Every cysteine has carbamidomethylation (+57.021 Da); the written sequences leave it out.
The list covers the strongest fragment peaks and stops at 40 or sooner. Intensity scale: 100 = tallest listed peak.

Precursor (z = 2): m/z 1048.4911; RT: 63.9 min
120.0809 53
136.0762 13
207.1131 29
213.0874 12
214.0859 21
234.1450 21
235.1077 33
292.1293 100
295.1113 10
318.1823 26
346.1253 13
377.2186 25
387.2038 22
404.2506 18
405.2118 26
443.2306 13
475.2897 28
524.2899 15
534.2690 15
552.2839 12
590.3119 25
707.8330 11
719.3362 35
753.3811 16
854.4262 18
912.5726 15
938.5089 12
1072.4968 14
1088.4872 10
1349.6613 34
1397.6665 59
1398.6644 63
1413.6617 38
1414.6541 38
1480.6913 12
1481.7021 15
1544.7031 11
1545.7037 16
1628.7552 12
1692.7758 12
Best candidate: SFGLFM[Oxidation]PDLSMTYDAGLSK
Match confidence: 0.55
Runners-up: SFGLFMPDLSM[Oxidation]TYDAGLSK (0.40)
Localization is not certain.
Species: Olea europaea | Measured neutral mass: 2094.968 Da
Peak identities for the leading candidate:
b3: 292.1293
y13 isotope: 1398.6644
y13: 1397.6665
Imm-F: 120.0809
b2: 235.1077
a2: 207.1131
y5: 475.2897
b4: 405.2118
int. FGL: 318.1823
a4: 377.2186
y6: 590.3119
b4-H2O: 387.2038
y2: 234.1450
y8: 854.4262
y4: 404.2506
y14 isotope: 1545.7037
y7: 753.3811
b5-H2O: 534.2690
a5: 524.2899
y14-CH4SO isotope: 1481.7021
y10: 1072.4968
Imm-Y: 136.0762
y14-CH4SO: 1480.6913
int. PD: 213.0874
b5: 552.2839
y14: 1544.7031
int. FM[Oxidation]: 295.1113

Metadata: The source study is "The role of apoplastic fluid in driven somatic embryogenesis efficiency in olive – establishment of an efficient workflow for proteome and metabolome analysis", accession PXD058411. Sample species: Olea europaea subsp. europaea. The sample: strain: cultivar Galega vulgar, embryogenic line; material: conditioned culture medium (secretome). Digested with trypsin. For these measurements the instrument was Orbitrap Exploris 240.